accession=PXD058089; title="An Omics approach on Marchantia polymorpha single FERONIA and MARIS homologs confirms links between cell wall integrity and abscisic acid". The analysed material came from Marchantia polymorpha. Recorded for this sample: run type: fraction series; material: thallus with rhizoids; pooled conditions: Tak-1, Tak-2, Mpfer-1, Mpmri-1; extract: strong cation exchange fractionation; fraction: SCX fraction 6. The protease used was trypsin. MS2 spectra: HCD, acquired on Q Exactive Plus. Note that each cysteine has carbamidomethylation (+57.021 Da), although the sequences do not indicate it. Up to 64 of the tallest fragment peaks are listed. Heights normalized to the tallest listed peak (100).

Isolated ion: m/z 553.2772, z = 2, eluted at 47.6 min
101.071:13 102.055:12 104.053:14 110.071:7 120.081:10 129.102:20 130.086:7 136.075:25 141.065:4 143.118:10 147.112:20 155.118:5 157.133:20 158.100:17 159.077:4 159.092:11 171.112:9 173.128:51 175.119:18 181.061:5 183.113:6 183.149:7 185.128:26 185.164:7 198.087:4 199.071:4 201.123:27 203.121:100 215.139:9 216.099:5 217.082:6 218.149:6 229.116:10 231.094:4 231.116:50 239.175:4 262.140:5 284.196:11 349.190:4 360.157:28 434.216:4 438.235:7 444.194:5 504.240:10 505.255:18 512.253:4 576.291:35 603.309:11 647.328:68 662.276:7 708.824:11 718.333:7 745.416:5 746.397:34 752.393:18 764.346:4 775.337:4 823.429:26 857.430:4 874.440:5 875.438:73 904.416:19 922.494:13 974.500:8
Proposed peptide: MVEVAAACVR
Match confidence: confident
Mods: only the fixed ones
Calculated mass: 1104.5420 Da
Precursor mass error: -1.9 ppm
Explained intensity: 52%
Backbone bonds with an ion: 8 of 9
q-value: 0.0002
Protein: non-specific serine/threonine protein kinase (AXG93_4170s1090, A0A176VL24)
Location: 448-457
Residues whose order the peaks leave open: C8-V9
Peak identities: 102.055 imm(E); 104.053 imm(M); 143.118 int(VA-CO); 171.112 int(VA); 175.119 y1; 201.123 int(VE-CO); 203.121 a2; 229.116 int(VE); 231.116 b2; 360.157 b3; 434.216 y3; 505.255 y4; 512.253 b5-H2O; 576.291 y5; 647.328 y6; 746.397 y7; 857.430 y8-H2O; 875.438 y8; 974.500 y9